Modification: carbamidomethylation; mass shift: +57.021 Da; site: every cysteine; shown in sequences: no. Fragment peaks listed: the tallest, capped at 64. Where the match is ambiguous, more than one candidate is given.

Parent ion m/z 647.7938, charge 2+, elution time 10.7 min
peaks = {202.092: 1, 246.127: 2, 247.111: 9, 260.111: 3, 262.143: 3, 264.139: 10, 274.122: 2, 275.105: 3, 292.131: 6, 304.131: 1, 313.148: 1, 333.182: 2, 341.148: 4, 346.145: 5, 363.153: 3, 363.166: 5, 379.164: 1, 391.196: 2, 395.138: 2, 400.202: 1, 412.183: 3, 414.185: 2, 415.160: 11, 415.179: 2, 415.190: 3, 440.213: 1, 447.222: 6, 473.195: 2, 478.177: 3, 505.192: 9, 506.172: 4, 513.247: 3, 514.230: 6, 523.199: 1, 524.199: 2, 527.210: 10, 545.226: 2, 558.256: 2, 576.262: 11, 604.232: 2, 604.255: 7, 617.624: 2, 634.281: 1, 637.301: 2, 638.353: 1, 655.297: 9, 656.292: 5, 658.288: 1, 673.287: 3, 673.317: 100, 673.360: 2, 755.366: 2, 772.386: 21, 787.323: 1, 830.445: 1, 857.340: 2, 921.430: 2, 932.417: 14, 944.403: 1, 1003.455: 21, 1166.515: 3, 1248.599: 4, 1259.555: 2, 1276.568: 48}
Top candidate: QYACVPENADK (high, 99%)
Modified residues: only the fixed ones; Chemical formula: C54H83N15O20S; Mass error: +5.5 ppm; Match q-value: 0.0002; Measured neutral mass: 1293.573 Da
Marked peaks: {"y2+": 262.14, "y3+": 333.18, "y4+": 447.22, "y5+": 576.26, "y6+": 673.32, "y7+": 772.39, "y8+": 932.42, "y9+": 1003.46, "y10+": 1166.52, "b2+": 292.13, "b3+": 363.17, "b4+": 523.20, "y5-H2O+": 558.26, "y6-H2O+": 655.30, "y6-NH3+": 656.29, "y7-NH3+": 755.37, "b2-H2O+": 274.12, "b2-NH3+": 275.11, "b3-NH3+": 346.15, "b4-H2O+": 505.19, "b4-NH3+": 506.17, "b5-H2O+": 604.26, "b8-H2O+": 944.40, "a2+": 264.14, "int. PEN": 341.15, "int. YAC": 395.14, "int. PENA": 412.18, "int. VPEN": 440.21, "int. PENAD": 527.21}

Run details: The digesting enzyme was trypsin. The instrument used was timsTOF Pro.